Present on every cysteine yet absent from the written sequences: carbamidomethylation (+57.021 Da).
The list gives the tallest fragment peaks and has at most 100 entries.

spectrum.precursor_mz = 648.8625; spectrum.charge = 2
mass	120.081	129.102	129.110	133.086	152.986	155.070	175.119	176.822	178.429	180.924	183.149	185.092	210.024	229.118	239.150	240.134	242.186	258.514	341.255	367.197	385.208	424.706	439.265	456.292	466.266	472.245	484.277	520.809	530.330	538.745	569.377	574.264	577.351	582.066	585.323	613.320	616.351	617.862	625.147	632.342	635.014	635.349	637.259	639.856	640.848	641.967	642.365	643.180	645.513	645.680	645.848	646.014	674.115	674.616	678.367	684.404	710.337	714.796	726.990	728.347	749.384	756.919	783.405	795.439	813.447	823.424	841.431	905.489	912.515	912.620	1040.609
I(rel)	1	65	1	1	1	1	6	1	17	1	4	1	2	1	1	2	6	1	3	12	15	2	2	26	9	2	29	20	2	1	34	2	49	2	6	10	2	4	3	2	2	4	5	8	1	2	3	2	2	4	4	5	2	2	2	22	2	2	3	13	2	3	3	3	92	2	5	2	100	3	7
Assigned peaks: 912.52 is y8, 813.45 is y7, 577.35 is y10(2+), 569.38 is y5, 484.28 is b4, 456.29 is y4, 684.40 is y6, 520.81 is y9(2+), 385.21 is b3, 728.35 is b6, 367.20 is b3-H2O, 613.32 is b5, 466.27 is b4-H2O, 639.86 is precursor-H2O(2+), 1040.61 is y9, 242.19 is int(LK), 585.32 is a5, 175.12 is y1, 841.43 is b7, 341.26 is int(LKV), 795.44 is y7-H2O, 823.42 is b7-H2O, 439.27 is y4-NH3, 710.34 is b6-H2O, 229.12 is a2
Suggested sequence: [Formyl]-DLKVEDIPLAR
Confidence: 85%
Calculated mass: 1295.7085 Da
Precursor mass error: +1.5 ppm
Matched intensity: 73%
Protein match: Apolipoprotein B-100 (APOB, P04114)
Position in protein: 2695-2705
Taxon: Homo sapiens
Precursor neutral mass: 1295.710 Da
Order taken from the database: P8-A10

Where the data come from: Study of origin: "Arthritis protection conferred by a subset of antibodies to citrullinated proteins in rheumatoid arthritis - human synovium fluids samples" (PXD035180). The sample is from Homo sapiens. Sample conditions: material: synovial fluid, immunoprecipitated; clinical group: rheumatoid arthritis. Protease: trypsin. MS instrument: Orbitrap Fusion Lumos | fragmentation: HCD.